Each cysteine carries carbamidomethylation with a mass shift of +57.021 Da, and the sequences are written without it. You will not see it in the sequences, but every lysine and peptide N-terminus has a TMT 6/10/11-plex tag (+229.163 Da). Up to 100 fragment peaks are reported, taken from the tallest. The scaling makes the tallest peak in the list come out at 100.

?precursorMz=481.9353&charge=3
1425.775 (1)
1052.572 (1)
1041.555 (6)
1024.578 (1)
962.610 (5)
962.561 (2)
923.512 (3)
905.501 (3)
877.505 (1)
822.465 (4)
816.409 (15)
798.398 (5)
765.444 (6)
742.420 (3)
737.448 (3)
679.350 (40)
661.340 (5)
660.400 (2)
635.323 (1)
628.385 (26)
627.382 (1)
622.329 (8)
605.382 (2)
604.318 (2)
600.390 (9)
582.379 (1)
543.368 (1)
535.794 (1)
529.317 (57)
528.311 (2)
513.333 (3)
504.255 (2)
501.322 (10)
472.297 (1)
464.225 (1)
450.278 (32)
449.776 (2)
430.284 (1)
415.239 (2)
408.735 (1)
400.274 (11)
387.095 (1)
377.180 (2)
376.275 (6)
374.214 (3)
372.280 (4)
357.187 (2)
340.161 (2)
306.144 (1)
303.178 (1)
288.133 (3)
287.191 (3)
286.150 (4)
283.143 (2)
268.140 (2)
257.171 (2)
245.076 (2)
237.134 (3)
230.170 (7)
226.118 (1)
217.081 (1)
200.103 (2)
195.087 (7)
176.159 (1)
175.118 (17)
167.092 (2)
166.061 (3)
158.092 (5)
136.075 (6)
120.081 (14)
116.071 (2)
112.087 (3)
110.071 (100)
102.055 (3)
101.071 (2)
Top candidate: GLEVHGTFAQR, probability 99%
PTMs: only the fixed ones; Monoisotopic mass: 1442.7833 Da; Mass error: +0.5 ppm; Cleavages seen: 10 of 10; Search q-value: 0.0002; Protein: AP complex subunit beta (NEMVEDRAFT_v1g190491, A7SJK8); Species: Nematostella vectensis; Precursor neutral mass: 1442.784 Da; Stretches of unproven order: none
Peaks accounted for:
175.118 y1 +R
303.178 y2 +Q
374.214 y3 +A
622.329 y5 +TF
679.350 y6 +G
816.409 y7 +H
287.191 b1 +G
400.274 b2 +L
529.317 b3 +E
628.385 b4 +V
765.444 b5 +H
822.465 b6 +G
923.512 b7 +T
535.794 b8(2+) +F
158.092 y1-17
286.150 y2-17
357.187 y3-17
504.255 y4-17
604.318 y5-18
661.340 y6-18
798.398 y7-18
905.501 b7-18
1052.572 b8-18
372.280 a2
501.322 a3
600.390 a4
737.448 a5
167.092 HG-28 internal
195.087 HG internal
200.103 AQ internal
237.134 VH internal
288.133 GTF-18 internal
306.144 GTF internal
377.180 GTFA internal
101.071 Q immonium
102.055 E immonium
110.071 H immonium
112.087 R-17 immonium
120.081 F immonium
230.170 intact tag

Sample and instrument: Sample origin: Nematostella vectensis. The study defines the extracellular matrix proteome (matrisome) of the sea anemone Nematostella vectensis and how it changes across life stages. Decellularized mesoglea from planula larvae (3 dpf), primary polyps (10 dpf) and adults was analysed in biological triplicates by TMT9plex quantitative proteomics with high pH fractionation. The sample: material: decellularized mesoglea (extracellular matrix). Enzyme: trypsin. Analysis was carried out on Q Exactive.